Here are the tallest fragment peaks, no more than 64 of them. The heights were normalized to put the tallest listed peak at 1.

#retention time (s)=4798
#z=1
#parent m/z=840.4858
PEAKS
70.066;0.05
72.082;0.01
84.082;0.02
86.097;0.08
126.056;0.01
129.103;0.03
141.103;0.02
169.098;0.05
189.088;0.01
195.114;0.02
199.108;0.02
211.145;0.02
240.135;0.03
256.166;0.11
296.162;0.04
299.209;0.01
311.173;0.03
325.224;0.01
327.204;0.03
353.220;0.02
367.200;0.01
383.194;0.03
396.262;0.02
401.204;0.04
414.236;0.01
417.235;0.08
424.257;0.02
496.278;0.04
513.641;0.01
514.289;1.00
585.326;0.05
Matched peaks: y4+ at 417.235; y5+ at 514.289; y6+ at 585.326; b3+ at 256.166; b4+ at 327.204; b5+ at 424.257; y5-H2O+ at 496.278; a4+ at 299.209; a5+ at 396.262; AP-CO internal at 141.103; AP internal at 169.098; TS internal at 189.088; PP internal at 195.114; PT internal at 199.108; PPT internal at 296.162; AIAP internal at 353.220; APPT internal at 367.200; PPTS internal at 383.194; imm. P at 70.066; imm. L/I at 86.097
Proposed sequence: AAIAPPTSL, probability 0.70 / ALAAPPVTT, probability 0.15

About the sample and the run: Taxon: Homo sapiens. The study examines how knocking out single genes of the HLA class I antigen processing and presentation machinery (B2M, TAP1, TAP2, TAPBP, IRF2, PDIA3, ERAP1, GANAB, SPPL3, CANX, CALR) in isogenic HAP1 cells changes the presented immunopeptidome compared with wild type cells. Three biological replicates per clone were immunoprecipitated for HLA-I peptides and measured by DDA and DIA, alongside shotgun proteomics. Conditions of this sample: strain: HAP1; material: cultured cells; extract: HLA class I immunopeptides (W6/32 immunoprecipitation). The analysis was done without digesting the sample with a protease. Spectra were recorded on Q Exactive HF using HCD fragmentation.